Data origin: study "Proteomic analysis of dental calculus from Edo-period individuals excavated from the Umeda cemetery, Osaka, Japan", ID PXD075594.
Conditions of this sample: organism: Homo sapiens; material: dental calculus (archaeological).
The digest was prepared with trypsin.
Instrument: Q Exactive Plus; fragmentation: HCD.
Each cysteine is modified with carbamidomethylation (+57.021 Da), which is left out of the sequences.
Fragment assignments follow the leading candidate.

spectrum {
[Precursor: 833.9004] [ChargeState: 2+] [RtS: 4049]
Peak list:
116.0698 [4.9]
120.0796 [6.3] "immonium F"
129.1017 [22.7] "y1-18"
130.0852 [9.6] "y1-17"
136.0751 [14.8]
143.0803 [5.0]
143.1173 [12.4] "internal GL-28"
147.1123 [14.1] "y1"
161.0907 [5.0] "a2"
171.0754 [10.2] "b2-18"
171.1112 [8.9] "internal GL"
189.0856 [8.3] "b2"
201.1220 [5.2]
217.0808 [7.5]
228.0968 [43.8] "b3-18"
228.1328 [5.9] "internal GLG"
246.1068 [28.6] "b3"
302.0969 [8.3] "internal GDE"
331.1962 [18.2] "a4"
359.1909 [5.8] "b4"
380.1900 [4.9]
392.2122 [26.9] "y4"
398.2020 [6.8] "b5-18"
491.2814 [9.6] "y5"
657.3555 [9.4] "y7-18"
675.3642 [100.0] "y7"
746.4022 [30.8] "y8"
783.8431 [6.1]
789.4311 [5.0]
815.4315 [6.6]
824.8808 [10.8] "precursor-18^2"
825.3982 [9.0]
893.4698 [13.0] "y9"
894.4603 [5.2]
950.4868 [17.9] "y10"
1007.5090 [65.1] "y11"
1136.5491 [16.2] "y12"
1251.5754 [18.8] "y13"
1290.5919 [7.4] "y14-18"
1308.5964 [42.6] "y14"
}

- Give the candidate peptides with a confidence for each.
  STGLGDEGGFAPSVGSTK
Reliability: 0.99

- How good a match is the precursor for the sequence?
  The m/z should be 833.8996 in theory, so the error is +1.0 ppm.